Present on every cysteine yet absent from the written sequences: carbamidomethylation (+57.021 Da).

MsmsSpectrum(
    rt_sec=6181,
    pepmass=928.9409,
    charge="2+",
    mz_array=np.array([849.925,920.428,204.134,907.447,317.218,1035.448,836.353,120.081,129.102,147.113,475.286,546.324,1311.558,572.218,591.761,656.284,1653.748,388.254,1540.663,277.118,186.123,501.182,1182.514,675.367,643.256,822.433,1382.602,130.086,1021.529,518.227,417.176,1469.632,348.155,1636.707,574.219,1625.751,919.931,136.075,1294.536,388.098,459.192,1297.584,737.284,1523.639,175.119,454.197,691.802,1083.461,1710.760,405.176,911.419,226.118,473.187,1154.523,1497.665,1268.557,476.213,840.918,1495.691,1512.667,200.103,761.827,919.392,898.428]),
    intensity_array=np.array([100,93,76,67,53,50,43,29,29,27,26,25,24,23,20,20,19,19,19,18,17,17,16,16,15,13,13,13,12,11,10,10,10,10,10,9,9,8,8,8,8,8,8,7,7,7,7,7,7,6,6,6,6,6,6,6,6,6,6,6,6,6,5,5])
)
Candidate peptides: {"(+43.01)-DSGRDYVAQFEASALGK": 0.40}
What each peak is: 849.925 [y16^2], 920.428 [prec-NH3^2], 204.134 [y2], 317.218 [y3], 1035.448 [b9], 836.353 [b7], 120.081 [imm(F)], 129.102 [y1-H2O], 147.113 [y1], 475.286 [y5], 546.324 [y6], 1311.558 [b11], 591.761 [b10^2], 656.284 [b11^2], 1653.748 [b15], 388.254 [y4], 1540.663 [b14], 277.118 [int FE], 186.123 [y2-H2O], 1182.514 [b10], 675.367 [y7], 822.433 [y8], 1382.602 [b12], 130.086 [y1-NH3], 1021.529 [y10], 518.227 [b9^2], 1469.632 [b13], 348.155 [int FEA], 1636.707 [b15-NH3], 574.219 [b5], 1625.751 [a15], 919.931 [prec-H2O^2], 136.075 [imm(Y)], 1294.536 [b11-NH3], 459.192 [b4], 737.284 [b6], 1523.639 [b14-NH3], 454.197 [b8^2], 691.802 [b12^2], 1710.760 [b16], 405.176 [int QFE], 1154.523 [a10], 476.213 [int AQFE], 840.918 [y16-H2O^2], 1512.667 [a14], 200.103 [int AQ], 761.827 [b14-H2O^2]

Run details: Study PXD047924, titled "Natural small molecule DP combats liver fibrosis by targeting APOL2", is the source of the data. The sample is from Homo sapiens. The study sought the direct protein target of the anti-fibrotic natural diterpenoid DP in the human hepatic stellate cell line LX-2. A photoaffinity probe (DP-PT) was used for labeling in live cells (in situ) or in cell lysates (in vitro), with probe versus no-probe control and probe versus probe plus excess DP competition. Sample details: strain: LX-2; material: hepatic stellate cells (live-cell labeling); comparison: 20 µM DP-PT probe versus 20 µM DP-PT probe plus 100 µM DP. The proteins had been digested by trypsin. The instrument was Q Exactive, and the fragmentation method was HCD.